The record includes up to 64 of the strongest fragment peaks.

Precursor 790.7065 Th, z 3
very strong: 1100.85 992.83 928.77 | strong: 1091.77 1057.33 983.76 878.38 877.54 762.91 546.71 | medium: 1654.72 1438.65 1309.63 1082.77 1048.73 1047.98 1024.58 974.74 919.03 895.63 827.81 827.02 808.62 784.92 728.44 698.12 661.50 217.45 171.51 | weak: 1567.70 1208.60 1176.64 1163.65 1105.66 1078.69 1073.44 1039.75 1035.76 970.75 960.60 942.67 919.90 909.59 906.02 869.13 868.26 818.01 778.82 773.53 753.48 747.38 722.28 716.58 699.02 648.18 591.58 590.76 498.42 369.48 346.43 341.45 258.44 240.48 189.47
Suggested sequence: GLSEETTEETLRESFDGSVGAR
Confidence: secure, 99%
Mods: none; Theoretical neutral mass: 2369.0983 Da; Explained intensity: 58%; Bond coverage: 11 of 21; Protein's organism: Pogona vitticeps; Neutral mass: 2369.098 Da
Assigned peaks: {"y6+": 546.71, "y7+": 661.50, "y8+": 808.62, "y9+": 895.63, "y10+": 1024.58, "y13++": 698.12, "y15++": 827.02, "y16++": 877.54, "y18++": 992.83, "y19++": 1057.33, "y20++": 1100.85, "b3+": 258.44, "y18-H2O++": 983.76, "y20-H2O++": 1091.77, "b4-H2O+": 369.48, "b5-H2O+": 498.42}

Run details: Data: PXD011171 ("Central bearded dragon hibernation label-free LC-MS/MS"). In terms of species, the sample is from Pogona vitticeps. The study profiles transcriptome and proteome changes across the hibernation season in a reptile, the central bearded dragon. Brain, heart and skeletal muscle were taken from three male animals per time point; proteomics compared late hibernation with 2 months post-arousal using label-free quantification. Proteolysis: trypsin. Spectra were acquired on Orbitrap Fusion Lumos. The fragment scans are low resolution (about ±0.5 m/z).